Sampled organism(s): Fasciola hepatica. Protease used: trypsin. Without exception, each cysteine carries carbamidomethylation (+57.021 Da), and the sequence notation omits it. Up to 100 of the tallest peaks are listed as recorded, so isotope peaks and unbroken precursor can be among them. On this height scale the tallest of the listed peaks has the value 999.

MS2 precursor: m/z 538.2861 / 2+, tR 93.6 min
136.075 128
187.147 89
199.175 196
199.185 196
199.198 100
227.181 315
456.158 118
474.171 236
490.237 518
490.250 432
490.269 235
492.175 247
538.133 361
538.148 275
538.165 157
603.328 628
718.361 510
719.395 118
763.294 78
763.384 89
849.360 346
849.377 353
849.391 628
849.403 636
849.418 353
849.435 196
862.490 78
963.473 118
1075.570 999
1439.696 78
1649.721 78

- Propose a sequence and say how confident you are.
  LLMDIPMSR - 99%

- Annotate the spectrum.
  y4 490.250, y5 +I 603.328, y6 +D 718.361, y7 +M 849.391, parent 1075.570

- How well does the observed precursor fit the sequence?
  m/z (calc) = 538.2856; error = +1.0 ppm.

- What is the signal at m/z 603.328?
  That peak, m/z 603.328, is y5: the last 5 residues (IPMSR), charge 1+.

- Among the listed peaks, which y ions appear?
  y4, y5, y6 and y7.

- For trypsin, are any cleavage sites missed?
  None.